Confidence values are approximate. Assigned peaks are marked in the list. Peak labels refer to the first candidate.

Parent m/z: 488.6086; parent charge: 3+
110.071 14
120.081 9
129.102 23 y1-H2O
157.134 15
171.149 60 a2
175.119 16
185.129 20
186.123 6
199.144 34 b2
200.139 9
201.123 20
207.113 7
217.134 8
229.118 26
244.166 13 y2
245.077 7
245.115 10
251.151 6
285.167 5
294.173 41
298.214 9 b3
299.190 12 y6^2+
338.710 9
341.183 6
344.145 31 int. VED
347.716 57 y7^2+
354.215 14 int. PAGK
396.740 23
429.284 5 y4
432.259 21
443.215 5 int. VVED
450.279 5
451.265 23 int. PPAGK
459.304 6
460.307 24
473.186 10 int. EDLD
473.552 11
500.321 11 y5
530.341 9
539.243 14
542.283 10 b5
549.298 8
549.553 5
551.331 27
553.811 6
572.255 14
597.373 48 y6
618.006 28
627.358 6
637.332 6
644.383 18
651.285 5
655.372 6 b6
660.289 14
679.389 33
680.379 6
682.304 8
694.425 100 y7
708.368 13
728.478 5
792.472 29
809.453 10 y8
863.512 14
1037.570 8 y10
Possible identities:
  VVVEDLDPPAGKPK: confident
Calculated mass: 1462.8031 Da
Error: +0.6 ppm
Share of listed intensity explained: 45%
Bonds covered: 10 of 13
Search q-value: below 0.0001
Source protein: Uncharacterized protein (Amuc_1485, B2UL34)
Residues: 290-303
Organism: Akkermansia muciniphila
Precursor neutral mass: 1462.804 Da
Likely interfering peptide: LALQTFKR, 2+, precursor 488.80. Ions: y1 (175.119), b2 (185.129), y4 (551.331), y5 (679.389), y6 (792.472), y7 (863.512)

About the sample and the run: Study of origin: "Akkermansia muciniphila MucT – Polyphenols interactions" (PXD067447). Biological source: Akkermansia muciniphila ATCC BAA-835. Recorded for this sample: strain: MucT (ATCC BAA-835); material: cells; medium: basal medium; treatment: vehicle control; time: 12 h. Peptides were produced with trypsin as the protease. Instrument used: Orbitrap Exploris 480. Fragmentation used: HCD.